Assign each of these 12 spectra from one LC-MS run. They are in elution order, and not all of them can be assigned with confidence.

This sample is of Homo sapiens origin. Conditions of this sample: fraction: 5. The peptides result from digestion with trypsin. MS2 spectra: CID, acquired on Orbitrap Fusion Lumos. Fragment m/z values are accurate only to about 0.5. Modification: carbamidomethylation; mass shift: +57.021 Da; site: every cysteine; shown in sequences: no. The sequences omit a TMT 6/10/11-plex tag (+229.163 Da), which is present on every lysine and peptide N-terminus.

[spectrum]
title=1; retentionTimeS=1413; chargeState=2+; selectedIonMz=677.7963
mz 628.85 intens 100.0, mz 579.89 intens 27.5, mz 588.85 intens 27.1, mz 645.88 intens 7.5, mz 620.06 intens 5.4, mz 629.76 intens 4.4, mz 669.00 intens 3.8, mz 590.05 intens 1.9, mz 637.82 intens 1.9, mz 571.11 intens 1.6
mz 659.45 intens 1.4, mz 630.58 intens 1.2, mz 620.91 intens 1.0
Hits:
1. RGFS[Phospho]ANS[Phospho]AR (confidence 90%)
Calculated mass: 1353.5795 Da
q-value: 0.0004
Identified fragments:
628.85 → parent-H3PO4²⁺
659.45 → b4-H3PO4
669.00 → parent-H2O²⁺

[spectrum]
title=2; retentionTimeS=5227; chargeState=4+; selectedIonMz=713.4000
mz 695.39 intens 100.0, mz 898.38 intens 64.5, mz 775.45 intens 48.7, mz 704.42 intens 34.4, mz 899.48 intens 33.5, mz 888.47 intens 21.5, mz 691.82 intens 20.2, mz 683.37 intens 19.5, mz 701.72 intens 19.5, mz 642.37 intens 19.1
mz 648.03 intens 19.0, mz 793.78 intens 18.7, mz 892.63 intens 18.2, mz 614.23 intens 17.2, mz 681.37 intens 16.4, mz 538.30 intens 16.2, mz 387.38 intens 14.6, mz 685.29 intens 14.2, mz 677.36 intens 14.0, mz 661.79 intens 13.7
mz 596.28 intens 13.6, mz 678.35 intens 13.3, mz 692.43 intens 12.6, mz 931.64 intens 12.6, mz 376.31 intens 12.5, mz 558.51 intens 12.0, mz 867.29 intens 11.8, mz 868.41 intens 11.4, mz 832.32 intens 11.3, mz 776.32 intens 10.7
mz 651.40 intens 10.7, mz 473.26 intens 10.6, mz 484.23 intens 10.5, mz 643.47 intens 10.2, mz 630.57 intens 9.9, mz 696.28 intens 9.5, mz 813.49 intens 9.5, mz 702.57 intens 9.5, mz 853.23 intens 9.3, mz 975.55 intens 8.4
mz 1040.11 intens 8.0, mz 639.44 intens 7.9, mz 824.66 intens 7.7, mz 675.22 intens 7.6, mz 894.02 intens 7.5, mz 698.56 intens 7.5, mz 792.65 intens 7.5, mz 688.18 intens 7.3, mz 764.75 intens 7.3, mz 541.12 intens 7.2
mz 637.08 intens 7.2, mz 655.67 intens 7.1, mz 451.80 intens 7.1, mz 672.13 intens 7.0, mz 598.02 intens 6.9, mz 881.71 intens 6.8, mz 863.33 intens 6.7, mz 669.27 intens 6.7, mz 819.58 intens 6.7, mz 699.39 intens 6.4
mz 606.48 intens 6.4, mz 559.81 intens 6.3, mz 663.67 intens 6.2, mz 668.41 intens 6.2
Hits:
1. KGEESEGFLNPELLETSRK (confidence 90%)
Calculated mass: 2849.5743 Da
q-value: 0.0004
Taxon: Homo sapiens
Identified fragments:
376.31 → y1
387.38 → b3²⁺
451.80 → b4²⁺
538.30 → y7²⁺
651.40 → y9²⁺
661.79 → b8²⁺
775.45 → b10²⁺
867.29 → y13²⁺
888.47 → b12²⁺
931.64 → y14²⁺

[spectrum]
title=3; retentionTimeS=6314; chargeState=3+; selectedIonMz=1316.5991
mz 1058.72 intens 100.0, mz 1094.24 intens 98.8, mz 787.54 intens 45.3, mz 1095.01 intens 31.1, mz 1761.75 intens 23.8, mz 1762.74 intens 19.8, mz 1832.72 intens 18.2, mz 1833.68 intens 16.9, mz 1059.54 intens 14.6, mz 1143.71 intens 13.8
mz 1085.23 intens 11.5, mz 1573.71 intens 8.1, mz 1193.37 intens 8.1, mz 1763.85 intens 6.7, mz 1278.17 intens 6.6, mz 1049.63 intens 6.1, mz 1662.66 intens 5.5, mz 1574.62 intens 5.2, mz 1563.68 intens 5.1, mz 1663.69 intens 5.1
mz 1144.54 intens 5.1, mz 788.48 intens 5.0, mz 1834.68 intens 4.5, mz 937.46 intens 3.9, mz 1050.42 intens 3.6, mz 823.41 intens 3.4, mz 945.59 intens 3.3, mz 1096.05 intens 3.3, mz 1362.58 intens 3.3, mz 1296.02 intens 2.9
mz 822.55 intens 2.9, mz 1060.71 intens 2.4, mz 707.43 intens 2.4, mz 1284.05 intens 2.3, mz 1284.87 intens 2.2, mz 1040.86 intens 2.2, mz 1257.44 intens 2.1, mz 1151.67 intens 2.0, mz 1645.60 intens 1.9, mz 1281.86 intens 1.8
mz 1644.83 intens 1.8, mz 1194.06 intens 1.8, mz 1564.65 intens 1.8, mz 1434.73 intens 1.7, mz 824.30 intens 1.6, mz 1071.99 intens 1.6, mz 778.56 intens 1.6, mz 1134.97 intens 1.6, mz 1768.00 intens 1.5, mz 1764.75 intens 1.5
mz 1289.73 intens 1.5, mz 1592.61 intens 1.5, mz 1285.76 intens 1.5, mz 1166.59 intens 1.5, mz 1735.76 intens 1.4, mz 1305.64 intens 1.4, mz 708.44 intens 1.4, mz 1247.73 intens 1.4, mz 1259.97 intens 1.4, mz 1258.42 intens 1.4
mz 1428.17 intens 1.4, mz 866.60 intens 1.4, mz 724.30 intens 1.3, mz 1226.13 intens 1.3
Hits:
1. LAS[Phospho]PSGS[Phospho]TSSGLEVVAPEGTSAPGGGPGTLDDSATICR (confidence 20%)
2. LAS[Phospho]PSGSTSS[Phospho]GLEVVAPEGTSAPGGGPGTLDDSATICR (confidence 20%)
3. LAS[Phospho]PSGSTS[Phospho]SGLEVVAPEGTSAPGGGPGTLDDSATICR (confidence 15%)
4. LAS[Phospho]PSGST[Phospho]SSGLEVVAPEGTSAPGGGPGTLDDSATICR (confidence 10%)
The peaks do not settle the modification site.
Identified fragments (best match):
707.43 → y6
708.44 → y6 iso1
787.54 → y16²⁺
937.46 → y8
945.59 → y20²⁺
1058.72 → y22²⁺ or b19²⁺
1085.23 → y23-H2O²⁺
1094.24 → y23²⁺
1143.71 → y24²⁺ or b21-H2O²⁺
1193.37 → y25²⁺
1257.44 → y26²⁺
1362.58 → y13
1573.71 → y16
1574.62 → y16 iso1
1662.66 → b14
1761.75 → b15
1762.74 → b15 iso1
1832.72 → y19 or b16

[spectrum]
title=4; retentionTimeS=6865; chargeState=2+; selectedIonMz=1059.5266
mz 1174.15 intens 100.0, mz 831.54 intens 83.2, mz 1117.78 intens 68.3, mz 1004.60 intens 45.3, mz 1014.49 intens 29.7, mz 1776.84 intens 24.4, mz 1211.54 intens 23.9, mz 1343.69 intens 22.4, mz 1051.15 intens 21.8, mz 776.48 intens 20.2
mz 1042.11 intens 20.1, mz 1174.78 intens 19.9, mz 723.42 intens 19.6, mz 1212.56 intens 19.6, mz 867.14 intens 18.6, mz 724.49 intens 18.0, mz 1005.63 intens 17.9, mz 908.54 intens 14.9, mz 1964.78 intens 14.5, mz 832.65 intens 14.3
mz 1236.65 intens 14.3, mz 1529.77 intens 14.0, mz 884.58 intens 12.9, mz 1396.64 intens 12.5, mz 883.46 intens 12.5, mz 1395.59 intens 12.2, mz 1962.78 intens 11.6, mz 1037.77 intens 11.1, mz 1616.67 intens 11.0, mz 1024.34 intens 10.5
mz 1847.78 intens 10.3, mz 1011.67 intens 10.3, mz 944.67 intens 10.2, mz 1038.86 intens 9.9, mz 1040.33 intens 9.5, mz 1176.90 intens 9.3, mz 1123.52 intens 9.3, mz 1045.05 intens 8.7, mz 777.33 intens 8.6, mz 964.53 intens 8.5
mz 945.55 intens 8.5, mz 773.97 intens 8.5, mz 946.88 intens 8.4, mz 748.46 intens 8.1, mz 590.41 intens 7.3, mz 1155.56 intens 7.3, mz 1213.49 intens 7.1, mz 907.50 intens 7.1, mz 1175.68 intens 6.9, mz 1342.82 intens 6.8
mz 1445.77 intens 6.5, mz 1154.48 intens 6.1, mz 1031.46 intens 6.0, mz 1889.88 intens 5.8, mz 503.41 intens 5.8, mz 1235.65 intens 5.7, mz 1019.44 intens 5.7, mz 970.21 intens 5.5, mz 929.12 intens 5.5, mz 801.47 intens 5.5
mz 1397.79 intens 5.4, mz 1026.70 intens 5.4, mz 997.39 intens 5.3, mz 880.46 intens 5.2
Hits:
1. ICSWMGTGLCPGPLSPR (confidence 90%)
Calculated mass: 2117.0423 Da
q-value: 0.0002
Taxon: Homo sapiens
Identified fragments:
503.41 → b2
590.41 → b3
723.42 → y7
748.46 → a4
776.48 → b4
777.33 → b4 iso1
883.46 → y8
907.50 → b5
964.53 → b6
1154.48 → y11
1211.54 → y12
1212.56 → y12 iso1
1235.65 → b9
1342.82 → y13
1395.59 → b10
1396.64 → b10 iso1

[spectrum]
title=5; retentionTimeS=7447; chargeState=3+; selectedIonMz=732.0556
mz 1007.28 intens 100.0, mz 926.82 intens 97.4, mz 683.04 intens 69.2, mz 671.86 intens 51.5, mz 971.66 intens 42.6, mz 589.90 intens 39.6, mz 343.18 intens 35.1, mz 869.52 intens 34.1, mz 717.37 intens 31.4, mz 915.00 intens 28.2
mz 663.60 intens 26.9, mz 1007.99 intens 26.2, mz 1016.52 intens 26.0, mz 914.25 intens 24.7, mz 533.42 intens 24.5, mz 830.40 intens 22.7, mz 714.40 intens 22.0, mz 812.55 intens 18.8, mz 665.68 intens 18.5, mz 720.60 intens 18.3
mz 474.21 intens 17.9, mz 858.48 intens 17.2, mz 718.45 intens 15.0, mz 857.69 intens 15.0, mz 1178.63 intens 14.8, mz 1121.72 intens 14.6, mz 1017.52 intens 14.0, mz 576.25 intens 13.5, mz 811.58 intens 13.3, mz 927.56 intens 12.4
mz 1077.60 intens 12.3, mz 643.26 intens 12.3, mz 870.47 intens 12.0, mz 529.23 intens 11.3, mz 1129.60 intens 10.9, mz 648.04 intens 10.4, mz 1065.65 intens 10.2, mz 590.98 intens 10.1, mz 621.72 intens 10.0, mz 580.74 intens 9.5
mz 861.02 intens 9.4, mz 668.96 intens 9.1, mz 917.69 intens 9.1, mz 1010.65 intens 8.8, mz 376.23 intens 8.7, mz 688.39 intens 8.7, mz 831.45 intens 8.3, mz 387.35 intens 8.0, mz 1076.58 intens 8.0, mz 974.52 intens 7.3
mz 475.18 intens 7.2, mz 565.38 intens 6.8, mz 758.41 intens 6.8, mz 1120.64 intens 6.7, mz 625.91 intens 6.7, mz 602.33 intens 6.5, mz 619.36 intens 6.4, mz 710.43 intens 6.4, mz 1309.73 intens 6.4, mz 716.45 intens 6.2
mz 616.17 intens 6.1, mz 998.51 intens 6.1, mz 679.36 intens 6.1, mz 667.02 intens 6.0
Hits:
1. IADPDQPVLWLDQMPAR (confidence 99%)
Calculated mass: 2193.1455 Da
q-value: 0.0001
Taxon: Homo sapiens
Identified fragments:
343.18 → y3
474.21 → y4
475.18 → y4 iso1
529.23 → b3
533.42 → b8²⁺
565.38 → y9²⁺
589.90 → b9²⁺
602.33 → y5
663.60 → y11²⁺
683.04 → b10²⁺
717.37 → y6
718.45 → y6 iso1
830.40 → y7
831.45 → y7 iso1
861.02 → b13²⁺
869.52 → b6
870.47 → b6 iso1
917.69 → b14-H2O²⁺ or y16-H2O²⁺
926.82 → y16²⁺ or b14²⁺
998.51 → y8-H2O
1010.65 → b16²⁺
1016.52 → y8
1017.52 → y8 iso1
1065.65 → b8
1129.60 → y9
1178.63 → b9

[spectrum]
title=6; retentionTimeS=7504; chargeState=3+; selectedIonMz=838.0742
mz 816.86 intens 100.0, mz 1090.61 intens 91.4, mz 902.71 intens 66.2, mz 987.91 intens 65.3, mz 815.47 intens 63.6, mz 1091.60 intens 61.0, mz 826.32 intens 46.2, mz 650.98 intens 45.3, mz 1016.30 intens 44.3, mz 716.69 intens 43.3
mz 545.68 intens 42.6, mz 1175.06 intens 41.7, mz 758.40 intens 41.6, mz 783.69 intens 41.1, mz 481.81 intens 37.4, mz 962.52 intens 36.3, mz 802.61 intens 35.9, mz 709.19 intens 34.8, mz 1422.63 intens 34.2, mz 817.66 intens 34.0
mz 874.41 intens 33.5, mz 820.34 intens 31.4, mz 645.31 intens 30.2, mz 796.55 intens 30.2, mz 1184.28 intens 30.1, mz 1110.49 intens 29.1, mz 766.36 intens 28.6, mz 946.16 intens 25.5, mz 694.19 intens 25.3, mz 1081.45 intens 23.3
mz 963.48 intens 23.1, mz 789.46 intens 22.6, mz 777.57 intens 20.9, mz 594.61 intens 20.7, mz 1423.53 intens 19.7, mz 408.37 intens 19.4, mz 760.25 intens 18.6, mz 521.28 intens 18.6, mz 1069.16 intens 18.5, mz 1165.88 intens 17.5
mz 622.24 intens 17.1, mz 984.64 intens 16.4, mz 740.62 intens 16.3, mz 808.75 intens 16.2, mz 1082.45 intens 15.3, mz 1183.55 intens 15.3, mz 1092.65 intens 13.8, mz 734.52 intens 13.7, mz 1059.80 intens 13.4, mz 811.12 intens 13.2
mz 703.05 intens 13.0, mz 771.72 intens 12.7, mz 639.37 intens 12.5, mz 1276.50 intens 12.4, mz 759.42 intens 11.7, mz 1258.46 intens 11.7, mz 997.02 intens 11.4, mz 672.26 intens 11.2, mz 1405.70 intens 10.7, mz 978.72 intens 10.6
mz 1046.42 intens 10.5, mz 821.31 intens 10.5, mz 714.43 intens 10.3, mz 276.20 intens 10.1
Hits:
1. DATQLGFQPLMSDLGSTGSTEGA (confidence 99%)
Calculated mass: 2511.2002 Da
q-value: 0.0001
Taxon: Homo sapiens
Identified fragments:
276.20 → y3
408.37 → b6²⁺
521.28 → y6
622.24 → y7
645.31 → b4
709.19 → y8
716.69 → b11²⁺
758.40 → b5
759.42 → b5 iso1
760.25 → b12²⁺
766.36 → y9
815.47 → b6
874.41 → b14²⁺
902.71 → b15²⁺
946.16 → b16²⁺
962.52 → b7
963.48 → b7 iso1
1016.30 → b18-H2O²⁺
1081.45 → y12
1082.45 → y12 iso1
1090.61 → b8
1091.60 → b8 iso1
1183.55 → b21²⁺
1422.63 → y15
1423.53 → y15 iso1

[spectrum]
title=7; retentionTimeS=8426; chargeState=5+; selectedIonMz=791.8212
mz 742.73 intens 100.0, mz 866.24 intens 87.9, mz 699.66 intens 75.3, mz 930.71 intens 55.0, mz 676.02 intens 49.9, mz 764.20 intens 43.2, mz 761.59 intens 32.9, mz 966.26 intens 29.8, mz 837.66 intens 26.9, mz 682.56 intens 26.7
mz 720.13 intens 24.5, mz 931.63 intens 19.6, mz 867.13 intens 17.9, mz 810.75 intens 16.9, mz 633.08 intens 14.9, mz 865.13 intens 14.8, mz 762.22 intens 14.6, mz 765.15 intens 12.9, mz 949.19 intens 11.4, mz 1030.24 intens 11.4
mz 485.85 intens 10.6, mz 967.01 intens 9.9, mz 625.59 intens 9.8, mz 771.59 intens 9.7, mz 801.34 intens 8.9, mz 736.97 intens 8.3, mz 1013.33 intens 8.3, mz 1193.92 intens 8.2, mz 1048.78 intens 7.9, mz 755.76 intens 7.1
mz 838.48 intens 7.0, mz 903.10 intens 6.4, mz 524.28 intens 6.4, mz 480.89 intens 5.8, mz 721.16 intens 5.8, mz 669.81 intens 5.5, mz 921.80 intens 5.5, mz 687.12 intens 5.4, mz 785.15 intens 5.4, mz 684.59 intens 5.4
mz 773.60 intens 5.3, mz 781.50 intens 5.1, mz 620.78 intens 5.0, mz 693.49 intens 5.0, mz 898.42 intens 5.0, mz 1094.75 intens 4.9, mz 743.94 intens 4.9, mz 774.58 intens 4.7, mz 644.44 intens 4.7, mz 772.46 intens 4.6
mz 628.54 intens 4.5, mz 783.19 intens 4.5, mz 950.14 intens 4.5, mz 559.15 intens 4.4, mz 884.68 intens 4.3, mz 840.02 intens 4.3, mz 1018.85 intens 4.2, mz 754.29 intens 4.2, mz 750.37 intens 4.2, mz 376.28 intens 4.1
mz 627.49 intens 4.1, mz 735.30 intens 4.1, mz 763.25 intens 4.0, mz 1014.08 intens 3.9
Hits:
1. GNKPDFHLAMPTEQAEGFYNSFLEQLRK (confidence 99%)
Calculated mass: 3954.0707 Da
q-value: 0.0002
Taxon: Homo sapiens
Identified fragments:
376.28 → y1
485.85 → b5²⁺
625.59 → y8²⁺
627.49 → y3-H2O
676.02 → b14³⁺
682.56 → y9²⁺
699.66 → b15³⁺
720.13 → b9²⁺
742.73 → b16³⁺
761.59 → b17³⁺
764.20 → y10²⁺ or y17³⁺
773.60 → y4
810.75 → b18³⁺
837.66 → y11²⁺ or b4-H2O
865.13 → b19³⁺
866.24 → y12²⁺
930.71 → y13²⁺
949.19 → b13²⁺
966.26 → y14²⁺
1013.33 → b14²⁺
1030.24 → y15²⁺
1048.78 → b15²⁺
1094.75 → y16²⁺
1193.92 → y18²⁺ or b27³⁺

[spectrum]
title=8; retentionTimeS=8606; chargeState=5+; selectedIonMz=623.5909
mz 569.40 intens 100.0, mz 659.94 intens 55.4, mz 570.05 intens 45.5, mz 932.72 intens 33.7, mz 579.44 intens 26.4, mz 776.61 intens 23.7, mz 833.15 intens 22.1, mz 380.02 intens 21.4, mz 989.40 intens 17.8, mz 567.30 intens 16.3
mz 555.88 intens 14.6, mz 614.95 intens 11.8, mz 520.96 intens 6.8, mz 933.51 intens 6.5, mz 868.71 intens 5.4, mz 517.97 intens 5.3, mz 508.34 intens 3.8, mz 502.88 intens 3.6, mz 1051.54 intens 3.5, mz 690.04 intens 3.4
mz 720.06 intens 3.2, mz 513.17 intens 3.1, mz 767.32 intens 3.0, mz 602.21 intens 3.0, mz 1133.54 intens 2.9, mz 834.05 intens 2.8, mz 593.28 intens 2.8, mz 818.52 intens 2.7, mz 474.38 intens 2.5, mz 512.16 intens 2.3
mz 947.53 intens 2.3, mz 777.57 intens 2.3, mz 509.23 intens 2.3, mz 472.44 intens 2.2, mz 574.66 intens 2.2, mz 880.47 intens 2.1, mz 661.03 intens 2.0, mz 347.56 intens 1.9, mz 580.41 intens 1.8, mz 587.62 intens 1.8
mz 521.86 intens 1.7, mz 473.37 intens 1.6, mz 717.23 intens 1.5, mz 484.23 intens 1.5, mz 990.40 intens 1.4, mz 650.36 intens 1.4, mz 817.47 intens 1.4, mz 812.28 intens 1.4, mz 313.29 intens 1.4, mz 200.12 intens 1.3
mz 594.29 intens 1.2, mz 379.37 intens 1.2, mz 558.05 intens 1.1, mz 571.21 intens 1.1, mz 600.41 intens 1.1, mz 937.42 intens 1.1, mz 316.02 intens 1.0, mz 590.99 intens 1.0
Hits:
1. TLVAVERPLDDIIAQLPPPIKK (confidence 90%)
Calculated mass: 3112.9196 Da
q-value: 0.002
Taxon: Homo sapiens
Identified fragments:
472.44 → y4²⁺
520.96 → y5²⁺
569.40 → y6²⁺
690.04 → y8²⁺
720.06 → b11²⁺
776.61 → b12²⁺
833.15 → b13²⁺
868.71 → b14²⁺
932.72 → b15²⁺
989.40 → b16²⁺

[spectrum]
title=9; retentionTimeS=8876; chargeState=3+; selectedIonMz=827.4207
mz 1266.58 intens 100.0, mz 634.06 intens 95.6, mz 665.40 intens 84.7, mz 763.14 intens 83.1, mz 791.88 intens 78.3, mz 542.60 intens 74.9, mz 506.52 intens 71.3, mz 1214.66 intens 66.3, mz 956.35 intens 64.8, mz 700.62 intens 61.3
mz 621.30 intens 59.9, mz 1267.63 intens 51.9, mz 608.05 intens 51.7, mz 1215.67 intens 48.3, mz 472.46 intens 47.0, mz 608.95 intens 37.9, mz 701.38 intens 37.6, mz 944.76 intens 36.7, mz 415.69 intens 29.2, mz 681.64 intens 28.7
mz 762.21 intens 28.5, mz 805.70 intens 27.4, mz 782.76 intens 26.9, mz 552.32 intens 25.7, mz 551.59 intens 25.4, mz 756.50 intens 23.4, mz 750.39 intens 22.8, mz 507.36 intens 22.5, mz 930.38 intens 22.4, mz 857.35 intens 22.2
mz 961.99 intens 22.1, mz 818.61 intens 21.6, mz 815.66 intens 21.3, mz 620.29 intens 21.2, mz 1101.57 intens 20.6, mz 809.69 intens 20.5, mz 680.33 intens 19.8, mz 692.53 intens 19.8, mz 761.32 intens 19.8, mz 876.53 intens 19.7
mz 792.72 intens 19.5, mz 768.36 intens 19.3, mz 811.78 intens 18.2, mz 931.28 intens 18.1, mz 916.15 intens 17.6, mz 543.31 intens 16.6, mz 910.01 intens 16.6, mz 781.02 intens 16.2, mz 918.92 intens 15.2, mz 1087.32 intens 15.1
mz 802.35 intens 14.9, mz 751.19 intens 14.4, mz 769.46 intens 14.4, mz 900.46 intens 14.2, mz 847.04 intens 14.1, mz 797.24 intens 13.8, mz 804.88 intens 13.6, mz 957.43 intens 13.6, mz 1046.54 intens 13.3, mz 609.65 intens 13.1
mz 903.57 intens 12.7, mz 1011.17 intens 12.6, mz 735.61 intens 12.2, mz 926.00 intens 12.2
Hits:
1. DM[Oxidation]QPLLSALPNVGMFDPSFR (confidence 90%)
Calculated mass: 2479.2442 Da
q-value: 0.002
Taxon: Homo sapiens
Identified fragments:
620.29 → b3
621.30 → y5
634.06 → y11²⁺
750.39 → y6-H2O
751.19 → y6-H2O iso1
763.14 → b12²⁺
768.36 → y6
791.88 → b13²⁺
930.38 → b15²⁺
956.35 → y8
957.43 → y8 iso1
1101.57 → b8
1214.66 → b9
1215.67 → b9 iso1
1266.58 → y11
1267.63 → y11 iso1

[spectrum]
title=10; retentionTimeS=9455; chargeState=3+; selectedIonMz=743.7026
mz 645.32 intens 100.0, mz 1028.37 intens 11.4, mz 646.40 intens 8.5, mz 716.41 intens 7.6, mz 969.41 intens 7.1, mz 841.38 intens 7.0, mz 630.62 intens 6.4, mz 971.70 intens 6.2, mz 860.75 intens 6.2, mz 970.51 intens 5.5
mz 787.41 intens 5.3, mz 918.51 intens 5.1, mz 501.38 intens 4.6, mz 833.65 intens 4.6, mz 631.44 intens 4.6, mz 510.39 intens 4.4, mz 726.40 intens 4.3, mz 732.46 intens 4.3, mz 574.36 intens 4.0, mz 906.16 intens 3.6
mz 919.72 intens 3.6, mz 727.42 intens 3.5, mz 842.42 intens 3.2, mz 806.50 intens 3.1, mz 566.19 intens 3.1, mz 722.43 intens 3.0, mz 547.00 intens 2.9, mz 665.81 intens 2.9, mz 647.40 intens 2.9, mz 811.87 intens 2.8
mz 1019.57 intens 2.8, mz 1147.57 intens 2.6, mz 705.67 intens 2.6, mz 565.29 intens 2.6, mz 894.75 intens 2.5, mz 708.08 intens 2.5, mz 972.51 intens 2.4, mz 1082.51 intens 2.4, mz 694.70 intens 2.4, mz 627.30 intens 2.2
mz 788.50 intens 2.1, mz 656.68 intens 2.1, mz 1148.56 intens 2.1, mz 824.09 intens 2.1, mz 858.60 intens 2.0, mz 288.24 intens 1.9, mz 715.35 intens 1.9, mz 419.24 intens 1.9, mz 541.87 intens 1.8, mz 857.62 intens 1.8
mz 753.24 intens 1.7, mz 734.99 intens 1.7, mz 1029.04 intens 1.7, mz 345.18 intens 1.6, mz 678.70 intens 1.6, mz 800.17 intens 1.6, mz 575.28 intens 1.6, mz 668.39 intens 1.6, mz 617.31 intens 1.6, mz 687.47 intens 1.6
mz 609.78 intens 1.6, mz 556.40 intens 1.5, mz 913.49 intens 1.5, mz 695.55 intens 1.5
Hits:
1. TVEDIMTQLQDCFMIR (confidence 90%)
Calculated mass: 2228.0842 Da
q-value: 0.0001
Taxon: Homo sapiens
Identified fragments:
574.36 → b8²⁺
726.40 → y5
787.41 → b5
788.50 → b5 iso1
841.38 → y6
842.42 → y6 iso1
918.51 → b6
969.41 → y7
970.51 → y7 iso1
1019.57 → b7
1028.37 → b15²⁺
1082.51 → y8
1147.57 → b8
1148.56 → b8 iso1

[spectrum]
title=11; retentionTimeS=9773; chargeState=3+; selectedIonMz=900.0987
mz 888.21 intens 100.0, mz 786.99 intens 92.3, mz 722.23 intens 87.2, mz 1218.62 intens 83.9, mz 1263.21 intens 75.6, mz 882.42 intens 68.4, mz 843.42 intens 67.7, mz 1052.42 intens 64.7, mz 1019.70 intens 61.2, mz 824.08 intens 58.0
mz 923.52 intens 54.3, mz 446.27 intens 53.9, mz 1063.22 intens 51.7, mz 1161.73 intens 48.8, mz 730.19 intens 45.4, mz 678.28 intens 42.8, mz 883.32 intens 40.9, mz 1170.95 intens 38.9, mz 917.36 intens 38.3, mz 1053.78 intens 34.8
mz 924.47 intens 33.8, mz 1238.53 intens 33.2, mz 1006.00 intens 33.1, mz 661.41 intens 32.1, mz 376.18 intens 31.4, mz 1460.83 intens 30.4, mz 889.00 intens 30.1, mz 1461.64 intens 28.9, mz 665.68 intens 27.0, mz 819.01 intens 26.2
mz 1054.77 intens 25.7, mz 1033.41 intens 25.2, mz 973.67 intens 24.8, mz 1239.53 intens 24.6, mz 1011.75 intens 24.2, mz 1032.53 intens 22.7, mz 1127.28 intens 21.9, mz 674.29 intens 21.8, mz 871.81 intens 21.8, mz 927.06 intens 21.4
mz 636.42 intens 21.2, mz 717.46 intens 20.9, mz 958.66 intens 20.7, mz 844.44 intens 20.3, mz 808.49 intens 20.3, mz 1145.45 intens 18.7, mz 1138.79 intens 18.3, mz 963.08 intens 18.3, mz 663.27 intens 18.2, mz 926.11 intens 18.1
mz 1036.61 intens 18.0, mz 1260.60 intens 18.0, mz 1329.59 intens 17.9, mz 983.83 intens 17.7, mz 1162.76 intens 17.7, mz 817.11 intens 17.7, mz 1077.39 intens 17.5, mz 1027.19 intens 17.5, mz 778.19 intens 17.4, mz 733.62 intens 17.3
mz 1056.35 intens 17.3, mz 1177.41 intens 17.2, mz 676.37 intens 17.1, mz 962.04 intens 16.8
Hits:
1. EGDFPAADLDSLWEDFSQSLAR (confidence 99%)
Calculated mass: 2697.2761 Da
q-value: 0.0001
Taxon: Homo sapiens
Identified fragments:
446.27 → y4
661.41 → y6
674.29 → b11²⁺
676.37 → y11²⁺
678.28 → b4
808.49 → y7
824.08 → b13²⁺
888.21 → b14²⁺
917.36 → b7
923.52 → y8
924.47 → y8 iso1
927.06 → y16²⁺
1019.70 → b16²⁺
1032.53 → b8
1052.42 → y9
1063.22 → b17²⁺
1127.28 → b18²⁺
1145.45 → b9
1170.95 → y21²⁺ or b19²⁺
1238.53 → y10
1239.53 → y10 iso1
1260.60 → b10
1329.59 → b11-H2O

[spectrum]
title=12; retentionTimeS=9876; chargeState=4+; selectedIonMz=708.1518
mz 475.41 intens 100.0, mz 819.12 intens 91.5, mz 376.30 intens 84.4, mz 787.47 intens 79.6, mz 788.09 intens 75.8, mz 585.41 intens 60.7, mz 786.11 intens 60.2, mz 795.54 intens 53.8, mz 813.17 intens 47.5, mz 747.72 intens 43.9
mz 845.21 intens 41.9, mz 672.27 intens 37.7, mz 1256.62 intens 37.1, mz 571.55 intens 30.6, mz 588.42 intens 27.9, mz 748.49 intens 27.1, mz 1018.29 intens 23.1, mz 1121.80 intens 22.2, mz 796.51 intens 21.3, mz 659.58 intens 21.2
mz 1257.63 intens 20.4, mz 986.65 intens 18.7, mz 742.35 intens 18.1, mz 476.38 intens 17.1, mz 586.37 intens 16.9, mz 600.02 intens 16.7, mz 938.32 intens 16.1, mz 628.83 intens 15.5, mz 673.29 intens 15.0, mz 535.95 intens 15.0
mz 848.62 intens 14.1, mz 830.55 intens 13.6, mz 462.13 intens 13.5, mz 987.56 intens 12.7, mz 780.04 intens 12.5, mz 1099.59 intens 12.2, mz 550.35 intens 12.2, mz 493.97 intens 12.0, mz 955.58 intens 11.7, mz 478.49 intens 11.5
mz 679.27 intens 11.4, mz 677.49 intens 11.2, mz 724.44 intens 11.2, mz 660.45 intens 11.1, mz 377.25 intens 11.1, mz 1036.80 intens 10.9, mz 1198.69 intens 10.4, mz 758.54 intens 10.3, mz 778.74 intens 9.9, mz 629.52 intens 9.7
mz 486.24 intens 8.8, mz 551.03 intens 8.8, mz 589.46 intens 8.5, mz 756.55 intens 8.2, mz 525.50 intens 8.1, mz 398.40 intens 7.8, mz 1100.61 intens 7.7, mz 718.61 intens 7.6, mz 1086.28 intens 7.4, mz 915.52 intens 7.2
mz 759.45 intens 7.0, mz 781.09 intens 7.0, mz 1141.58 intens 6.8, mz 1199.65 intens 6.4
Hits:
1. LLEPICDADPSALANYVVALVK (confidence 90%)
Calculated mass: 2828.5763 Da
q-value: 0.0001
Taxon: Homo sapiens
Identified fragments:
376.30 → y1
377.25 → y1 iso1
398.40 → b5²⁺
475.41 → y2
476.38 → y2 iso1
585.41 → b3
586.37 → b3 iso1
588.42 → y3
589.46 → y3 iso1
659.58 → y4
660.45 → y4 iso1
756.55 → b12²⁺
758.54 → y5
787.47 → y13²⁺
795.54 → b5
796.51 → b5 iso1
813.17 → b13²⁺
845.21 → y14²⁺
848.62 → b14²⁺
938.32 → y16²⁺
955.58 → b6
1018.29 → y17²⁺
1036.80 → b17²⁺
1086.28 → b18²⁺
1121.80 → b19²⁺
1141.58 → b8
1256.62 → b9
1257.63 → b9 iso1